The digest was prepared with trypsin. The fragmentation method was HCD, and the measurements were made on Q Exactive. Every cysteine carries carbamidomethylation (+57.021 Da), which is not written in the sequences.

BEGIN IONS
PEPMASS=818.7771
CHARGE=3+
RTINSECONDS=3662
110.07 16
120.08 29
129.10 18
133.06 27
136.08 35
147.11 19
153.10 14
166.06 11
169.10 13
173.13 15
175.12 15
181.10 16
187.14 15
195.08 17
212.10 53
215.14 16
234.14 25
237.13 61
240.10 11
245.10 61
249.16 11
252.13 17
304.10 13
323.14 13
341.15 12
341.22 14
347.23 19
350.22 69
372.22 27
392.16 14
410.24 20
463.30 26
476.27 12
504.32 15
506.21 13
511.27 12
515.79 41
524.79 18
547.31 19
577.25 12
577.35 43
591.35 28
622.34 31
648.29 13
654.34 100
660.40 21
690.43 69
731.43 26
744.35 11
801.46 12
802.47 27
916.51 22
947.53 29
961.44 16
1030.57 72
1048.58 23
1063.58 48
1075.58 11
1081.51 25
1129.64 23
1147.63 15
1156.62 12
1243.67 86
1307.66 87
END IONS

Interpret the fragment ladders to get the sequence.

The precursor appears at m/z 818.7771 with charge 3+; its neutral mass is 2453.309 Da.

y-ion series, C-terminus onward, starting at 19.018 (water plus a proton):
y1 147.11: +128.09 = K
y2 234.14: +87.03 = S
y3 347.23: +113.09 = L/I
y4 476.27: +129.04 = E
y5 547.31: +71.04 = A
y6 660.40: +113.09 = L/I
y7 731.43: +71.03 = A
y8 802.47: +71.04 = A
y9 916.51: +114.04 = N
y10 1063.58: +147.07 = F
y12 1307.66: +244.08 = a gap consistent with D + E, or M(+15.99) + P
From the end of the y ladder to the whole peptide (MH+): 1146.66 = a gap of unknown composition

From a start of one proton (1.007), the b ions read from the N-terminal end:
b2 237.13: +236.12 = a gap consistent with H + V
b3 350.22: +113.09 = L/I
b4 463.30: +113.08 = L/I
b5 577.35: +114.05 = N
b6 690.43: +113.08 = L/I
b8 947.53: +257.10 = a gap consistent with A + W, or C(+57.02) + P, or E + Q
b9 1048.58: +101.05 = T
b10 1147.63: +99.05 = V

Combined: {236.12}LLNL{257.10}TV{244.08}FNAALAELSK. These steps give only the mass of each gap. I and L are not distinguished.

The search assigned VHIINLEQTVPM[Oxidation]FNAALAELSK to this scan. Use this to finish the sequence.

VH accounts for the 236.12 gap (calc. 236.127).
EQ accounts for the 257.10 gap (calc. 257.101).
PM[Oxidation] accounts for the 244.08 gap (calc. 244.088).
The whole peptide comes to 2453.299 Da, against 2453.309 measured.

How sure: near certain, 99%
Fragment ions: 147.11 y1+ | 234.14 y2+ | 347.23 y3+ | 476.27 y4+ | 547.31 y5+ | 660.40 y6+ | 731.43 y7+ | 802.47 y8+ | 916.51 y9+ | 1063.58 y10+ | 1307.66 y12+ | 654.34 y12++ | 237.13 b2+ | 350.22 b3+ | 463.30 b4+ | 577.35 b5+ | 690.43 b6+ | 410.24 b7++ | 947.53 b8+ | 1048.58 b9+ | 524.79 b9++ | 1147.63 b10+ | 129.10 y1-H2O+ | 1243.67 y12-CH4SO+ | 622.34 y12-CH4SO++ | 801.46 b7-H2O+ | 1030.57 b9-H2O+ | 515.79 b9-H2O++ | 1129.64 b10-H2O+ | 245.10 int(PM[Oxidation]) | 341.22 int(IIN) | 392.16 int(PM[Oxidation]F) | 506.21 int(PM[Oxidation]FN) | 577.25 int(PM[Oxidation]FNA) | 110.07 imm. H | 120.08 imm. F